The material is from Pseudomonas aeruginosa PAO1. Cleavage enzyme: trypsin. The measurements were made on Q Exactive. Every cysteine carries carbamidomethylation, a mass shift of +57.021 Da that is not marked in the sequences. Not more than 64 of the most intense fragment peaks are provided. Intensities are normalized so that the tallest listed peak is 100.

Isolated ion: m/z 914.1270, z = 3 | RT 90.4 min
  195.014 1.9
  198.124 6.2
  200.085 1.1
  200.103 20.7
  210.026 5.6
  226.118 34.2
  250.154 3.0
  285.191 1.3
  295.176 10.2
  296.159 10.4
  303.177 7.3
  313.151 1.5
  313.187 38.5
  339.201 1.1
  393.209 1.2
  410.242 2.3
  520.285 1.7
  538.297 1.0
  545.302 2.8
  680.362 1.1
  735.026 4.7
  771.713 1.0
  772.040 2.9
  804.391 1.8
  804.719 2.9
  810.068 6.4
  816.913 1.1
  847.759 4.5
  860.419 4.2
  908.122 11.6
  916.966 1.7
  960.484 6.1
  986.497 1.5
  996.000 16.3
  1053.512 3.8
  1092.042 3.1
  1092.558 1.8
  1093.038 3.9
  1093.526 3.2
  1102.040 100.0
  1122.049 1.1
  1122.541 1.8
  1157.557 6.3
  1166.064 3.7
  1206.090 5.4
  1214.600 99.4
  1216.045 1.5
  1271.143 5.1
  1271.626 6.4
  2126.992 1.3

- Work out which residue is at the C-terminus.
  Arginine, i.e. R.

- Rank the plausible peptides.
  - QALPQPDASLSQQAYRAPGSELEQR 99%

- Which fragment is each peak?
  198.124 -> int(PQ-CO), 200.103 -> b2, 226.118 -> int(PQ), 285.191 -> a3, 295.176 -> b3-H2O, 296.159 -> b3-NH3, 303.177 -> y2, 313.151 -> int(APGS), 313.187 -> b3, 339.201 -> int(LPQ), 393.209 -> b4-NH3, 410.242 -> b4, 520.285 -> b5-H2O, 538.297 -> b5, 545.302 -> y4, 804.391 -> b8-NH3, 810.068 -> y22(3+), 816.913 -> y14(2+), 847.759 -> y23(3+), 860.419 -> y15(2+), 908.122 -> p-H2O(3+), 916.966 -> y16(2+), 960.484 -> y17(2+), 986.497 -> y9, 996.000 -> y18(2+), 1053.512 -> y19(2+), 1093.038 -> y20-H2O(2+), 1093.526 -> y20-NH3(2+), 1102.040 -> y20(2+), 1157.557 -> y21-NH3(2+), 1166.064 -> y21(2+), 1206.090 -> y22-NH3(2+), 1214.600 -> y22(2+), 1271.143 -> y23(2+)